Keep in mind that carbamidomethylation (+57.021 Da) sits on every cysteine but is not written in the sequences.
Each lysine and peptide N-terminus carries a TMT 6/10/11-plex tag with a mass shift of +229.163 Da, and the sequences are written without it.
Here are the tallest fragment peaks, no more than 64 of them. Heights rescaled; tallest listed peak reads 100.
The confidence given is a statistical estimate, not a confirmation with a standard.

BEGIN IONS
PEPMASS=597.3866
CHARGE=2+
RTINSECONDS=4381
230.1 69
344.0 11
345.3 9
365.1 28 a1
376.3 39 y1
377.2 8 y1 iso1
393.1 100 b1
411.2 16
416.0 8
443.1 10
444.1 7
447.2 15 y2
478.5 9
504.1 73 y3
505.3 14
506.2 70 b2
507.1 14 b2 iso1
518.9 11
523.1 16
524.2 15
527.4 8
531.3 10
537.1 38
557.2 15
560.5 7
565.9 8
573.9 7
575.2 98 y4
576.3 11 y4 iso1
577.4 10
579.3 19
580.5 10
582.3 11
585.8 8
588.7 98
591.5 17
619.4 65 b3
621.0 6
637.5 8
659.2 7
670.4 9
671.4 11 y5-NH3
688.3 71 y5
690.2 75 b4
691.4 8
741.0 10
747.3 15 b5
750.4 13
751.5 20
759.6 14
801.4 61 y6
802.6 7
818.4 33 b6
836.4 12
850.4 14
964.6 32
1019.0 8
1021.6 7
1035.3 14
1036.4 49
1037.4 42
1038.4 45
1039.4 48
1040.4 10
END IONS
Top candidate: YLLAGAK
Confidence: high, 99%
Modifications: only the fixed ones; Monoisotopic mass: 1192.7585 Da; Precursor mass error: +0.1 ppm; Bond coverage: 6 of 6; Protein match: Myosin-11 (Myh11, O08638); Protein's organism: Mus musculus; Precursor neutral mass: 1192.759 Da; Residues the ladder does not order: none

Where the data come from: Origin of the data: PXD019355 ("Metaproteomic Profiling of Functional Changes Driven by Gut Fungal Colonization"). The sample is from Mus musculus. Sample conditions: material: jejunal tissue. The digestion used trypsin. Instrument: Orbitrap Fusion Lumos; fragmentation: CID. Fragment m/z values are accurate only to about 0.5.